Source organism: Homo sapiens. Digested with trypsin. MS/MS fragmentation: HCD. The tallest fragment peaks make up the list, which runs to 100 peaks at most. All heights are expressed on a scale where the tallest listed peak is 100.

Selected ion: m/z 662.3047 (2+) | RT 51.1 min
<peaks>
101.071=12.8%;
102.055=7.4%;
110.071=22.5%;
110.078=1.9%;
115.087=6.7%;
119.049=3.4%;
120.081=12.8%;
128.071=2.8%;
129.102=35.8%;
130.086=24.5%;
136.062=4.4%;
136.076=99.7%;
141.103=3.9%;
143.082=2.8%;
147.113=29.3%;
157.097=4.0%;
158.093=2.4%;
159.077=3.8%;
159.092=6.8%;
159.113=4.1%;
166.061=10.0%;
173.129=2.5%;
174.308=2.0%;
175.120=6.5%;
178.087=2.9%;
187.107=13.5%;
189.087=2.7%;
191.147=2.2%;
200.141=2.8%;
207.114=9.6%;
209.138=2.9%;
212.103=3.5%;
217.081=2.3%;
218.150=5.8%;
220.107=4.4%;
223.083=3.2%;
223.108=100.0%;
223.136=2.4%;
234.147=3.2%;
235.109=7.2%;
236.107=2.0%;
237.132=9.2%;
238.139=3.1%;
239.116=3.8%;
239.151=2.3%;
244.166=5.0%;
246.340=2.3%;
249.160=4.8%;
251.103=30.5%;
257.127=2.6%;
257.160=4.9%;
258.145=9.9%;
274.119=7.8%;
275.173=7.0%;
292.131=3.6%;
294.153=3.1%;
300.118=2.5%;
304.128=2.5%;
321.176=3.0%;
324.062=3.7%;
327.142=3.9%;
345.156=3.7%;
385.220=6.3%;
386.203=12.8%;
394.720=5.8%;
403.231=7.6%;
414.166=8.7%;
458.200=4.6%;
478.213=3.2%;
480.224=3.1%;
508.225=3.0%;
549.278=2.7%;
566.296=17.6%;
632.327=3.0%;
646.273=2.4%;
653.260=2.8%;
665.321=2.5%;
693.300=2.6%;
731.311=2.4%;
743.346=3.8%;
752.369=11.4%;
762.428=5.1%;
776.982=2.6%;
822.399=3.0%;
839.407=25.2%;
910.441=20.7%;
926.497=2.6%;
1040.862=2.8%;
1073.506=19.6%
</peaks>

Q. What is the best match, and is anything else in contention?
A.
#1 SYYASWYQQK (high)

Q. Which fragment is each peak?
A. 147.113 = y1 | 275.173 = y2 | 403.231 = y3 | 566.296 = y4 | 752.369 = y5 | 839.407 = y6 | 910.441 = y7 | 1073.506 = y8 | 251.103 = b2 | 414.166 = b3 | 129.102 = y1-18 | 130.086 = y1-17 | 257.160 = y2-18 | 258.145 = y2-17 | 385.220 = y3-18 | 386.203 = y3-17 | 223.108 = a2 | 159.077 = internal-AS | 207.114 = internal-YA-28 | 235.109 = internal-YA | 257.127 = internal-QQ | 274.119 = internal-SW | 292.131 = internal-YQ | 345.156 = internal-ASW | 101.071 = imm(Q) | 136.076 = imm(Y) | 159.092 = imm(W)

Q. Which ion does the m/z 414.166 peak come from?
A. The signal at m/z 414.166 corresponds to b3, namely the first 3 residues (SYY), charge 1+.